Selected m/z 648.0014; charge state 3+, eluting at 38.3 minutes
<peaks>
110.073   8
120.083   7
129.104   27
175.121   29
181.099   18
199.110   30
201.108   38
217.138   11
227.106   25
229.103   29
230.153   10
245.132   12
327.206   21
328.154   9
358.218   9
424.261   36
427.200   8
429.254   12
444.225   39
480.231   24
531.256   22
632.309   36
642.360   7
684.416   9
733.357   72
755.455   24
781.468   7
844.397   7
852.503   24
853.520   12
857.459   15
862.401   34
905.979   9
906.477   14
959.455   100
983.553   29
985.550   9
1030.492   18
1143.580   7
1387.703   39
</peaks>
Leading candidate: MPPTKPFLAPETTSPGDR (secure)
Modifications: none | Formula: C86H136N22O27S | Theoretical neutral mass: 1940.9666 Da | Mass error: +8.1 ppm | Bond coverage: 12 of 17 | Source protein: Pleckstrin homology domain-containing family O member 2 (PLEKHO2, Q8TD55) | Organism: Homo sapiens | Measured neutral mass: 1940.982 Da | Residues the ladder does not order: P3-K5, P6-F7, P15-D17
Interpreted peaks:
imm. F: 120.083
y1: 175.121
PT-18 internal: 181.099
PT internal: 199.110
a2: 201.108
PF-28 internal: 217.138
PE internal: 227.106
b2: 229.103
TK internal: 230.153
PF internal: 245.132
PTK internal: 327.206
PET internal: 328.154
PFL internal: 358.218
PPTK internal: 424.261
PFLA internal: 429.254
y4: 444.225
y9^2+: 480.231
y5: 531.256
y6: 632.309
PTKPFL internal: 684.416
y7: 733.357
y8-18: 844.397
y16^2+: 857.459
y8: 862.401
y17^2+: 905.979
y17^2+ iso1: 906.477
y9: 959.455
b9: 983.553
y10: 1030.492
y11: 1143.580
y13: 1387.703

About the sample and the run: The origin of the sample is Homo sapiens. Spectra were acquired by HCD fragmentation.